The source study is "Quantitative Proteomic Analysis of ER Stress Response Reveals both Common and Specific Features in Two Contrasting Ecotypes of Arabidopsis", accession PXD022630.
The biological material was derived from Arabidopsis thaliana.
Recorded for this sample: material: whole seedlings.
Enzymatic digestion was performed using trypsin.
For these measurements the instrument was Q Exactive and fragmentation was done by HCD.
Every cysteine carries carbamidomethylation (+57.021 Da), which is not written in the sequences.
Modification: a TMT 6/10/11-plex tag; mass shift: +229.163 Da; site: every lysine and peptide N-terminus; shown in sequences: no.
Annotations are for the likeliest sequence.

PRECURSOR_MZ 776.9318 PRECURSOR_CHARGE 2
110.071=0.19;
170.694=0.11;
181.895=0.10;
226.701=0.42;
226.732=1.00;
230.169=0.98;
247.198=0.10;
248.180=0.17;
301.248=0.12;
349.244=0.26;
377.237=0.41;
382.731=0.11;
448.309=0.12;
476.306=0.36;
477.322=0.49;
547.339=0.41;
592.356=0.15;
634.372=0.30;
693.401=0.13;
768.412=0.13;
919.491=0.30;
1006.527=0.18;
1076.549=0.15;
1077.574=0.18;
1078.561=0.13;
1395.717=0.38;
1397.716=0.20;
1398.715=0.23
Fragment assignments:
ion	m/z
tag ion	230.169
y2	477.322
b3	547.339
b1	377.237
b2	476.306
b4	634.372
y6	919.491
a1	349.244
y8	1077.574
y7	1006.527
y3	592.356
b8	1076.549
y4	693.401
precursor-NH3^2	768.412
y8+i	1078.561
a2	448.309
Candidate sequences:
* FVASPETDTK	very strong, 99%
Modifications: only the fixed ones | Share of listed intensity explained: 60% | Cleavages seen: 7 of 9 | Stretches of unproven order: P5-E6, T9-K10